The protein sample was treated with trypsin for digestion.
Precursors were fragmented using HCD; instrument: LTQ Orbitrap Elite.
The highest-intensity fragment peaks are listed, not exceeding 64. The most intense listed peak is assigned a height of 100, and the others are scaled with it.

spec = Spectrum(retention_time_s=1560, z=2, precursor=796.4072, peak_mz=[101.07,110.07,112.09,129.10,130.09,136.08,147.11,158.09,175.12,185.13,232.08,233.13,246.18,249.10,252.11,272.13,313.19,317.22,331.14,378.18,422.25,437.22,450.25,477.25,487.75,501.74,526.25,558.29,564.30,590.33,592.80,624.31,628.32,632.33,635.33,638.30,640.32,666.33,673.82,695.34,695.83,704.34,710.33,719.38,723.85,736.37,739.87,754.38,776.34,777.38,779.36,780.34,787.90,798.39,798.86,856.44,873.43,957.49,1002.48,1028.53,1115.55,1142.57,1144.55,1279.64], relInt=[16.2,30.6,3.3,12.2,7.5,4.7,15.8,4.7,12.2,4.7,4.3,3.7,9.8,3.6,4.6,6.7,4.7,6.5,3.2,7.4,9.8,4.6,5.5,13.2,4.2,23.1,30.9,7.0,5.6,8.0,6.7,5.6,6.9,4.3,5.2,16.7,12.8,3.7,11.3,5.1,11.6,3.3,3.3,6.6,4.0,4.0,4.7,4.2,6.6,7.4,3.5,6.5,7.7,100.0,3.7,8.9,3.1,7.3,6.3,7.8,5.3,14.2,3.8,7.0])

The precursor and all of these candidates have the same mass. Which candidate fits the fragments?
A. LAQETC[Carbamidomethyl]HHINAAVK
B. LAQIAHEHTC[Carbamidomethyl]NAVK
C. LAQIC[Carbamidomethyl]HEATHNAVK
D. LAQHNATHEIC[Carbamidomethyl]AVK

The peptide is LAQHNATHEIC[Carbamidomethyl]AVK (D).

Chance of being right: 0.99
Labelled peaks: 101.07 (Q immonium), 110.07 (H immonium), 129.10 (y1-H2O), 130.09 (y1-NH3), 147.11 (y1), 185.13 (b2), 232.08 (C[Carbamidomethyl]A internal), 246.18 (y2), 252.11 (HN internal), 313.19 (b3), 317.22 (y3), 331.14 (C[Carbamidomethyl]AV internal), 422.25 (a4), 437.22 (b8 2+), 450.25 (b4), 477.25 (y4), 501.74 (b9 2+), 558.29 (b10 2+), 564.30 (b5), 590.33 (y5), 635.33 (b6), 638.30 (b11 2+), 640.32 (y11 2+), 673.82 (b12 2+), 695.34 (y12-H2O 2+), 695.83 (y12-NH3 2+), 704.34 (y12 2+), 719.38 (y6), 736.37 (b7), 739.87 (y13 2+), 787.90 (parent-NH3 2+), 856.44 (y7), 873.43 (b8), 957.49 (y8), 1002.48 (b9), 1028.53 (y9), 1115.55 (b10), 1142.57 (y10), 1279.64 (y11)